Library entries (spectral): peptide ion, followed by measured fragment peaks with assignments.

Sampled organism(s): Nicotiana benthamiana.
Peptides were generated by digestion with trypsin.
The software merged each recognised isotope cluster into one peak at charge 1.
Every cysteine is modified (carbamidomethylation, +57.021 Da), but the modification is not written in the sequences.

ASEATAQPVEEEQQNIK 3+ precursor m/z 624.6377
101.071 (17) (Imm-Q)
102.055 (23) (Imm-E)
129.102 (11) (y1-H2O)
131.081 (14) (a2)
131.118 (18)
143.118 (13)
147.113 (27) (y1)
159.076 (15) (b2)
169.133 (46) (PV-CO internal)
197.128 (12) (PV internal)
270.108 (17) (b3-H2O)
274.122 (22)
274.187 (16)
288.119 (11) (b3)
315.203 (20)
326.170 (12) (PVE internal)
374.240 (12) (y3)
442.194 (13) (b5-H2O)
513.230 (20) (b6-H2O)
531.239 (12) (b6)
630.357 (13) (y5)
633.282 (19)
641.285 (19) (b7-H2O)
659.299 (26) (b7)
732.352 (10)
759.398 (24) (y6)
888.441 (31) (y7)
903.415 (31)
948.391 (11)
974.453 (74)
991.480 (20)
999.473 (18) (y8-H2O)
1017.483 (89) (y8)
1134.485 (18)
1213.606 (100) (y10)
1230.610 (12)
1248.667 (31)
1249.570 (13)
1323.651 (10) (y11-H2O)
1872.075 (21)
Confidence in the match: very strong

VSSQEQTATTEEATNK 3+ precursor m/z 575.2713
101.071 (100) (Imm-Q)
102.055 (26) (Imm-E)
110.071 (29)
129.102 (84) (y1-H2O)
147.113 (90) (y1)
159.113 (30) (a2)
169.097 (21) (b2-H2O)
173.092 (18) (y3-NH3^2)
175.119 (56)
187.108 (45) (b2)
201.123 (31)
213.087 (17)
216.098 (33)
256.129 (31) (b3-H2O)
261.156 (77) (y2)
276.102 (21)
276.156 (23)
288.156 (50)
299.146 (17)
303.129 (18) (SSQ internal)
345.140 (21) (SQE internal)
347.204 (78)
357.177 (17)
362.203 (23) (y3)
371.673 (44)
375.188 (30) (TATT internal)
402.197 (23) (b4)
416.196 (24)
433.241 (52) (y4)
490.262 (26)
531.295 (30)
562.281 (38) (y5)
619.304 (38)
691.321 (64) (y6)
748.346 (97)
792.372 (69) (y7)
847.414 (61)
893.420 (89) (y8)
964.459 (26) (y9)
1130.544 (73)
Confidence in the match: very strong